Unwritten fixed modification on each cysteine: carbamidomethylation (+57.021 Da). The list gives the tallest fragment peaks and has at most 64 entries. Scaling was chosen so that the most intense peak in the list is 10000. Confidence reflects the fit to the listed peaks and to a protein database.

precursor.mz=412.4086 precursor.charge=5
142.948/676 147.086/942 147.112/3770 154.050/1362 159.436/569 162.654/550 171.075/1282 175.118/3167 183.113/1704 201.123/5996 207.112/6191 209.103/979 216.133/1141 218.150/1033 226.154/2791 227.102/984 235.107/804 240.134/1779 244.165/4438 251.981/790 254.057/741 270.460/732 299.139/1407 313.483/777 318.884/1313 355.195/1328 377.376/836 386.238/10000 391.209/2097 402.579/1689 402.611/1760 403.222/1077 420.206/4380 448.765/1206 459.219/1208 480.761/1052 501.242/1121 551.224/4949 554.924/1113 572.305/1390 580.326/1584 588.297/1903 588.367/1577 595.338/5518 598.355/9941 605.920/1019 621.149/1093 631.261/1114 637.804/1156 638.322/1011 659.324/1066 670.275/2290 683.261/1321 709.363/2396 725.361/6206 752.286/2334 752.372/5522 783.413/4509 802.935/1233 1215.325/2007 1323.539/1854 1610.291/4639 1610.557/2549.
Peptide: SKDDSHIDSLSM(ox)KPEKPK, probability 0.90
Formula: C86H144N24O32S
Theoretical neutral mass: 2057.0099 Da
Mass error: -1.6 ppm
Share of listed intensity explained: 19%
Cleavages seen: 6 of 17
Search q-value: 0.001
Order taken from the database: S1-K2, D3-H6, I7-L10, S11-K13, P14-K16
Peak labels: y5 = 598.355, y2 = 244.165, y1 = 147.112, y2-H2O = 226.154, b6 = 670.275, y10-NH3(2+) = 572.305, y8-CH4SO(2+) = 448.765, b2 = 216.133, y8(2+) = 480.761

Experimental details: The material is from Schistosoma mansoni. Conditions of this sample: material: esophageal fragment of adult worm; time: adult, 45 days after mouse infection. Proteins were subjected to digestion with trypsin. Mass spectrometer used: Q Exactive HF.